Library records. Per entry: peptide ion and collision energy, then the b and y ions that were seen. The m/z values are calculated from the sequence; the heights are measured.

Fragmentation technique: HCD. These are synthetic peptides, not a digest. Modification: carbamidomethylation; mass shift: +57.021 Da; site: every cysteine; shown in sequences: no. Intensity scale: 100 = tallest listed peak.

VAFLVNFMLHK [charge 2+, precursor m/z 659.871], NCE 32
147.113 11 y(1)
171.113 43 b(2)
284.172 36 y(2)
318.181 69 b(3)
397.256 16 y(3)
431.265 18 b(4)
444.742 11 y(7)++
501.284 14 y(8)++
528.296 13 y(4)
530.334 3 b(5)
574.818 25 y(9)++
610.336 12 y(10)++
675.365 20 y(5)
789.408 75 y(6)
888.476 100 y(7)
1001.560 52 y(8)
1148.629 41 y(9)
1219.666 9 y(10)

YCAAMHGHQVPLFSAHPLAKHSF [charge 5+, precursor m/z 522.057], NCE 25
166.086 2 y(1)
253.118 6 y(2)
324.101 11 b(2)
352.809 32 b(9)+++
385.832 20 b(10)+++
390.177 11 y(3)
395.138 3 b(3)
400.227 15 y(7)++
414.552 3 y(11)+++
418.183 3 b(11)+++
464.681 21 b(8)++
466.175 3 b(4)
468.756 4 y(8)++
484.598 59 y(13)+++
504.275 5 y(9)++
518.272 3 y(4)
528.711 100 b(9)++
547.791 18 y(10)++
578.245 60 b(10)++
589.309 5 y(5)
597.216 1 b(5)
621.325 68 y(11)++
626.771 6 b(11)++
670.687 2 y(18)+++
673.322 1 b(18)+++
677.867 21 y(12)++
683.313 8 b(12)++
702.393 3 y(6)
726.393 84 y(13)++
738.046 1 y(20)+++
775.928 2 y(14)++
799.446 23 y(7)
928.355 8 b(8)
936.505 4 y(8)
1056.414 1 b(9)
1094.574 2 y(10)
1155.482 2 b(10)
1241.643 1 y(11)

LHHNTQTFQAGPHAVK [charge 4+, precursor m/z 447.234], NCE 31
147.113 89 y(1)
246.181 9 y(2)
251.150 37 b(2)
251.630 11 b(4)++
276.169 8 y(5)++
302.154 40 b(5)++
317.218 27 y(3)
340.198 22 y(7)++
366.183 28 b(6)++
388.209 38 b(3)
404.227 8 y(8)++
416.707 12 b(7)++
454.277 10 y(4)
477.761 8 y(9)++
490.241 12 b(8)++
502.252 8 b(4)
551.330 25 y(5)
608.352 71 y(6)
679.389 100 y(7)
807.447 33 y(8)
954.516 7 y(9)

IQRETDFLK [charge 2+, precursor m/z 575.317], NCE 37
147.113 32 y(1)
242.150 3 b(2)
260.197 10 y(2)
264.150 1 b(4)++
372.188 7 b(6)++
398.251 3 b(3)
407.265 7 y(3)
445.722 1 b(7)++
518.775 1 y(8)++
522.292 1 y(4)
527.294 2 b(4)
623.340 1 y(5)
628.341 2 b(5)
743.368 100 b(6)
752.383 1 y(6)
890.437 38 b(7)
908.484 2 y(7)
1003.521 9 b(8)
1036.542 1 y(8)